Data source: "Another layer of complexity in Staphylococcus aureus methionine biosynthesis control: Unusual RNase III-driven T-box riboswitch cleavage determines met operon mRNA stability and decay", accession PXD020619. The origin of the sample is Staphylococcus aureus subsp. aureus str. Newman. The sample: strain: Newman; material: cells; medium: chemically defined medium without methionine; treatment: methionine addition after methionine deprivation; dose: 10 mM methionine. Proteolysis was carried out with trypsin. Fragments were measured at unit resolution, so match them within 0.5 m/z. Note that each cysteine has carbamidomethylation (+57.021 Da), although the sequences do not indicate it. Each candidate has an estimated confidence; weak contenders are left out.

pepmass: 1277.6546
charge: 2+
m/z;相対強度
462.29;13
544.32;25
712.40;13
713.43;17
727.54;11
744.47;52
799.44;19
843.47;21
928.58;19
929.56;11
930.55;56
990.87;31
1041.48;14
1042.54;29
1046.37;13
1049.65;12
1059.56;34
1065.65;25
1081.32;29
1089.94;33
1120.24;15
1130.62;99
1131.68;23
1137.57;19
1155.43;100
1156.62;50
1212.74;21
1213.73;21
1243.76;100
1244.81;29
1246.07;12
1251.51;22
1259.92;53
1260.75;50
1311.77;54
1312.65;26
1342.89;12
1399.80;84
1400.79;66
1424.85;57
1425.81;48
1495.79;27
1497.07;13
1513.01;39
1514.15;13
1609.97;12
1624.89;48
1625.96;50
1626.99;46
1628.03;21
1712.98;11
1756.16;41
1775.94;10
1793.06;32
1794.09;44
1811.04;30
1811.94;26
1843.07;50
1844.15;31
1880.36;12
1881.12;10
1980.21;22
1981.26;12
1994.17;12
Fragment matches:
y4: 544.32
y6: 744.47
y7: 843.47
y8: 930.55
y9: 1059.56
y10: 1130.62
y11: 1243.76
y12: 1342.89
y13: 1399.80
y14: 1513.01
y15: 1626.99
y16: 1756.16
y17: 1843.07
y18: 1980.21
y18^2: 990.87
b6: 712.40
b7: 799.44
b8: 928.58
b9: 1042.54
b11: 1212.74
b12: 1311.77
b13: 1424.85
b14: 1495.79
b15: 1624.89
b17: 1811.04
y6-NH3: 727.54
y15-NH3: 1609.97
y20-H2O^2: 1081.32
b10-H2O: 1137.57
b17-H2O: 1793.06
b8 13C: 929.56
y10 13C: 1131.68
y11 13C: 1244.81
b12 13C: 1312.65
y13 13C: 1400.79
b13 13C: 1425.81
y14 13C: 1514.15
b15 13C: 1625.96
y15 13C: 1628.03
b17 13C: 1811.94
y17 13C: 1844.15
y18 13C: 1981.26
Call: FVEAQHSENLGVIAESVSLNFQK[Label:13C(6)15N(2)] (99%)
Modifications: a heavy SILAC label on K23
Calculated mass: 2553.2955 Da
Precursor mass error: -0.3 ppm
Intensity explained: 73%
Bonds covered: 14 of 22
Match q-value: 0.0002
Neutral mass: 2553.295 Da